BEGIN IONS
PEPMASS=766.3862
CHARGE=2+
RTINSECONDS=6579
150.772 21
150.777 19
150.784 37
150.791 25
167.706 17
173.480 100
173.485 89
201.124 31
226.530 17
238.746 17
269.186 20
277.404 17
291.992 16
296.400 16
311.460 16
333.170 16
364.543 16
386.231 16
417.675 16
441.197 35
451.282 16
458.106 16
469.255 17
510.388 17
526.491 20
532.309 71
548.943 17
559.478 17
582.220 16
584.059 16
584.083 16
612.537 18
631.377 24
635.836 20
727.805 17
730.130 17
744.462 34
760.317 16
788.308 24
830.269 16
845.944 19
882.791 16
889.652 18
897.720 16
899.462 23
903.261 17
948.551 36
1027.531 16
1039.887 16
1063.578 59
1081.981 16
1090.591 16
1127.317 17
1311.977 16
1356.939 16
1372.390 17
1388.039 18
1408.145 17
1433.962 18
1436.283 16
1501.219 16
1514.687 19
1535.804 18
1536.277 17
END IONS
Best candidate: (-17.03)-QEDIDGFLVGGASLK, 90%
Modified residues: cyclisation to pyroglutamate on the N-terminus; Monoisotopic mass: 1530.7566 Da; Protein: Chloroplast triosephosphate isomerase (TIM, Q5S7Y5); Position in protein: 251-265; Stretches of unproven order: Q1-I4, G6-F7, G10-K15
Fragment annotation: y6 (532.31), y7 (631.38), y8 (744.46), a7 (760.32), b7 (788.31), y10 (948.55), y11 (1063.58)

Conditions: Species of origin: Chlamydomonas reinhardtii. Sample conditions: material: soluble secretome of mating gametes; extract: SDS-PAGE gel slice, tryptic digest. Enzymatic digestion was performed using trypsin. Setup: Orbitrap Fusion, HCD.